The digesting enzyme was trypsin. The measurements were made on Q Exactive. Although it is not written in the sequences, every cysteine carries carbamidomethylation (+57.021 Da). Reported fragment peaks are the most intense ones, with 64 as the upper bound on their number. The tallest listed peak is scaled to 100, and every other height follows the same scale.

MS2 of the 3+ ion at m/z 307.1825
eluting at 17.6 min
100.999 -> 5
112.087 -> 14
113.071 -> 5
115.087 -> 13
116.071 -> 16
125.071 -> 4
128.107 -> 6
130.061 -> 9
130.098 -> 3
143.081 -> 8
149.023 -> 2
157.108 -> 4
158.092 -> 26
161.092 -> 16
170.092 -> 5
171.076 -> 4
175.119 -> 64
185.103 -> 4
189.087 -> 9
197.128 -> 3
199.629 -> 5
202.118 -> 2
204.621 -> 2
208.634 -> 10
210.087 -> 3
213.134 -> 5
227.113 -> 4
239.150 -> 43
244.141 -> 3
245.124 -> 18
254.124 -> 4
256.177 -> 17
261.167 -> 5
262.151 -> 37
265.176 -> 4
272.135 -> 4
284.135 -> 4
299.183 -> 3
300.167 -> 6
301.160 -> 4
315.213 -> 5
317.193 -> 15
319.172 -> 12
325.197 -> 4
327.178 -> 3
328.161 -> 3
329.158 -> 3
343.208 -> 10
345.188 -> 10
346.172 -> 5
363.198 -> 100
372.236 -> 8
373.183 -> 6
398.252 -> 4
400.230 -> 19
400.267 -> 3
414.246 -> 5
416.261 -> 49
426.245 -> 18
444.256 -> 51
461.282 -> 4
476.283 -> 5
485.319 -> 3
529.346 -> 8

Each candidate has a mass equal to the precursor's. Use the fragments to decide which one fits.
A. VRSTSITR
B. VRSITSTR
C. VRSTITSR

Answer: C
Series b and y, matched ions: 5 for A, 4 for B and 7 for C.

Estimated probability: 99%
Peak annotations: 363.20 [y_3+]; 175.12 [y_1+]; 444.26 [b_4+]; 416.26 [a_4+]; 239.15 [b_2-NH3+]; 262.15 [y_2+]; 158.09 [y_1-NH3+]; 426.25 [b_4-H2O+]; 245.12 [y_2-NH3+]; 256.18 [b_2+]; 161.09 [internal ST-CO]; 112.09 [Imm-R-NH3]; 343.21 [b_3+]; 345.19 [y_3-H2O+]; 189.09 [internal ST]; 476.28 [y_4+]; 315.21 [a_3+]; 346.17 [y_3-NH3+]; 171.08 [internal ST-H2O]; 157.11 [y_1-H2O+]; 325.20 [b_3-H2O+]; 244.14 [y_2-H2O+]